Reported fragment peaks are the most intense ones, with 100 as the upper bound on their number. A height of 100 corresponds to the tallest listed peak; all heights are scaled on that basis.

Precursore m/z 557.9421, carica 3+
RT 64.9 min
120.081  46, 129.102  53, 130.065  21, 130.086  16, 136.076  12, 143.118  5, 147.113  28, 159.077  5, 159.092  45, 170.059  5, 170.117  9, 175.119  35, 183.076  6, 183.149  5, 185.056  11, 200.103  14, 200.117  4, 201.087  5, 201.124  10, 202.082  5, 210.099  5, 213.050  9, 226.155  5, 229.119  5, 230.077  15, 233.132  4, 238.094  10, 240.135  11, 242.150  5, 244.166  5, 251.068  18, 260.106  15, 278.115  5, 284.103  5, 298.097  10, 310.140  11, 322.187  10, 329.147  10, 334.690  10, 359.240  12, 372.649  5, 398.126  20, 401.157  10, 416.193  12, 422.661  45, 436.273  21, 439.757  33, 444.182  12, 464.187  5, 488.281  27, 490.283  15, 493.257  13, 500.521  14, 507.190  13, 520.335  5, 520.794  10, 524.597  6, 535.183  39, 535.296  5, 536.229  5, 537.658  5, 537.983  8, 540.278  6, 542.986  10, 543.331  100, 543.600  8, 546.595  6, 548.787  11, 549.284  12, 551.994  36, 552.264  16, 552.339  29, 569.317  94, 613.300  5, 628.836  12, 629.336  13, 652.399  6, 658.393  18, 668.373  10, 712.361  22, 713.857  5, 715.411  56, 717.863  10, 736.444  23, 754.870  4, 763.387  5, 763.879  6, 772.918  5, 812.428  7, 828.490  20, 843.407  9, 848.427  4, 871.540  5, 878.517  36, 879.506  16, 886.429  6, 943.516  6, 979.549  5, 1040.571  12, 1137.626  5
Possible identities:
  (+43.01)-GHC(+57.02)HPPDLGGLEALR (99%)
Modifications: carbamylation on the N-terminus and carbamidomethylation on C3; Molecular formula: C70H110N24O22S; Error: +5.8 ppm; Bonds covered: 13 of 14
Fragment matches:
569.32: y11++
715.41: y7
422.66: b7++
535.18: b4
175.12: y1
488.28: y4
398.13: b3
828.49: y8
658.39: y6
552.26: prec-NH3+++
507.19: a4
629.34: y12-NH3++
628.84: y12-H2O++
1040.57: y10
359.24: y3
310.14: internal PPD
520.79: y10++
238.09: b2
717.86: y13++
943.52: y9
524.60: y14+++
1137.63: y11
210.10: a2
536.23: b10++

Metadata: Organism: Homo sapiens. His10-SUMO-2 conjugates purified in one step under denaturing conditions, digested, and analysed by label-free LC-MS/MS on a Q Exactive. Conditions of this sample: strain: U2OS; treatment: hydroxyurea; time: 24 h; extract: His10-SUMO-2 conjugate purification (denaturing). Cleaved with trypsin. These are HCD spectra.